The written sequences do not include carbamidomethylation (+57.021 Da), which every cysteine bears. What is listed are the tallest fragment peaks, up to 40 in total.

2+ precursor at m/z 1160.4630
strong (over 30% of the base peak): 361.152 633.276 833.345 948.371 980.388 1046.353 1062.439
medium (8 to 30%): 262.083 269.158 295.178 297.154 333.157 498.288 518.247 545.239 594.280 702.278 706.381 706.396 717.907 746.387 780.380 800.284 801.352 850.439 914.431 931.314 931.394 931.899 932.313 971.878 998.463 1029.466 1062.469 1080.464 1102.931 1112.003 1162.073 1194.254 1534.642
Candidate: M(ox)NVPETMNEVLDMS(ph)DDEVR
ID confidence: confident
Monoisotopic mass: 2318.9106 Da | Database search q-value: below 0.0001 | From protein: Ankyrin-3 (ANK3, Q12955) | Location: 834-852 | Species: Homo sapiens | Precursor neutral mass: 2318.911 Da
Assigned peaks: b2 = 262.083, b3-CH4SO = 297.154, a3 = 333.157, b3 = 361.152, y4 = 518.247, y5 = 633.276, y6 = 800.284, y7-H3PO4 = 833.345, y7 = 931.314, y16-H3PO4²⁺ = 931.394, y16-H3PO4²⁺ 13C = 931.899, y8-H3PO4 = 948.371, y16-NH3²⁺ = 971.878, y16²⁺ = 980.388, y8 = 1046.353, b9 = 1062.439, y13-H3PO4 = 1534.642

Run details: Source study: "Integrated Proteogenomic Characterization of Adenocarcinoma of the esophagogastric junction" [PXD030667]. The sample was sourced from Homo sapiens. For digestion, trypsin was used. For these measurements the instrument was autoflex.